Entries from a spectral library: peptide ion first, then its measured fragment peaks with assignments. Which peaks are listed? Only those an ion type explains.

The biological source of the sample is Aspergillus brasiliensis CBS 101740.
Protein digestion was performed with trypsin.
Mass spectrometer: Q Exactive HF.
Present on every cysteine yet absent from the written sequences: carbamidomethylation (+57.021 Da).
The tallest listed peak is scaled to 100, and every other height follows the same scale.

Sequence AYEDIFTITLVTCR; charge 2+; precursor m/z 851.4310
120.081:26% "F immonium"
136.076:62% "Y immonium"
175.118:30% "y1"
207.112:41% "a2"
235.108:36% "b2"
249.122:19% "internal-FT"
479.177:40% "b4"
535.266:25% "y4"
648.348:31% "y5"
749.397:63% "y6"
862.476:27% "y7"
963.533:70% "y8"
1110.605:100% "y9"
1467.751:23% "y12"
Est. probability: 99%